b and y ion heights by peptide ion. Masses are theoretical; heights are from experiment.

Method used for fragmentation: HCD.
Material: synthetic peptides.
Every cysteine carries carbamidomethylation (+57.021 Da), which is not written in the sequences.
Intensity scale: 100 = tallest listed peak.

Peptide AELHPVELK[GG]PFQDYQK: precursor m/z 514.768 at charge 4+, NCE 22
147.113 3 y1
201.087 40 b2
324.179 2 b6++
377.877 8 b9+++
388.701 3 b7++
410.228 2 b10+++
438.235 5 y3
451.230 8 b4
459.250 3 b11+++
463.224 31 y7++
535.947 16 y12+++
553.262 12 y4
566.311 7 b9++
581.634 14 y13+++
584.293 8 y8++
619.328 100 y14+++
640.835 7 y9++
662.342 35 y15+++
681.320 9 y5
705.357 7 y10++
776.394 7 b7
803.417 55 y12++
828.389 3 y6
889.478 6 b8
925.441 50 y7

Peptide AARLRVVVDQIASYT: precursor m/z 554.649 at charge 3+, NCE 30
120.066 35 y1
283.129 17 y2
370.161 1 y3
433.290 2 b8++
490.804 53 b9++
554.833 72 b10++
611.375 44 b11++
646.893 70 b12++
690.410 100 b13++
771.941 25 b14++

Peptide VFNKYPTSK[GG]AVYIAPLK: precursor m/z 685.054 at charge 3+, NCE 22
147.113 15 y1
247.144 28 b2
357.250 20 y3
361.187 11 b3
428.287 17 y4
489.282 17 b4
541.371 11 y5
558.842 19 y9++
590.311 12 b9++
602.358 16 y10++
625.830 29 b10++
652.345 49 b5
675.364 44 b11++
701.409 36 y12++
704.434 74 y6
782.940 26 y13++
803.503 54 y7
846.988 13 y14++
850.446 11 b7
874.540 40 y8
904.009 100 y15++
937.478 11 b8
977.543 39 y16++